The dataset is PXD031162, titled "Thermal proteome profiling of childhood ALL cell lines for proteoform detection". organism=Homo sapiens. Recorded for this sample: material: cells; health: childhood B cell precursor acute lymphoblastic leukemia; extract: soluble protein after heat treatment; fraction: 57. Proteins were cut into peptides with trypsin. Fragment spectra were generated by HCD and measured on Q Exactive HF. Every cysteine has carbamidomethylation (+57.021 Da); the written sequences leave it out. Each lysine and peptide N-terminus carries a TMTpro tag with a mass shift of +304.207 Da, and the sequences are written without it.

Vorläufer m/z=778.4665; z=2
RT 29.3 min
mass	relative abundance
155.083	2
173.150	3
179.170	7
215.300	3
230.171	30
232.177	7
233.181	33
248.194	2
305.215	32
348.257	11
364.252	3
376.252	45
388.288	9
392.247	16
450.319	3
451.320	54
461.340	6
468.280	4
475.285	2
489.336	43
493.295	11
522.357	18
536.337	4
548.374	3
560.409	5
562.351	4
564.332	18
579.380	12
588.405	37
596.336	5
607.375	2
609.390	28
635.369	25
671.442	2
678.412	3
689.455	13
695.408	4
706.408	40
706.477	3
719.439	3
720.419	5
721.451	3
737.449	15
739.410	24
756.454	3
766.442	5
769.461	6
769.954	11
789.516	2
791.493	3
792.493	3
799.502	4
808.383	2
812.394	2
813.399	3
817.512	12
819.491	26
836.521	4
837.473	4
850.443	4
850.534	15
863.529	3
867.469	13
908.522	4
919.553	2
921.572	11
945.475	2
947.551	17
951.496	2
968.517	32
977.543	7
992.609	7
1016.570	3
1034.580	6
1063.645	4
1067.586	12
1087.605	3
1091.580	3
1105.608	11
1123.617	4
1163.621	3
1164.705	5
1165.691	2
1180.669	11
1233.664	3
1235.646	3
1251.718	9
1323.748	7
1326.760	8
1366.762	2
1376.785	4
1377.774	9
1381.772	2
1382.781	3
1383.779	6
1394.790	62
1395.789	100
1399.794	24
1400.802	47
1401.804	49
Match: STAAALQSAK, very strong, 99%
PTMs: only the fixed ones; Molecular formula: C55[13C]14H120N14[15N]4O21; Calculated monoisotopic mass: 1554.9227 Da; Share of listed intensity explained: 33%; Order not fixed by the main ion series: none
Fragment matches:
451.320: y_1
522.357: y_2
609.390: y_3
737.449: y_4
850.534: y_5
921.572: y_6
992.609: y_7
1063.645: y_8
392.247: b_1
493.295: b_2
564.332: b_3
635.369: b_4
706.408: b_5
819.491: b_6
947.551: b_7
1034.580: b_8
1105.608: b_9
719.439: y_4-H2O
720.419: y_4-NH3
475.285: b_2-H2O
1016.570: b_8-H2O
1087.605: b_9-H2O
364.252: a_1
536.337: a_3
607.375: a_4
678.412: a_5
791.493: a_6
919.553: a_7
769.461: p-H2O²⁺
769.954: p-NH3²⁺
305.215: cleaved tag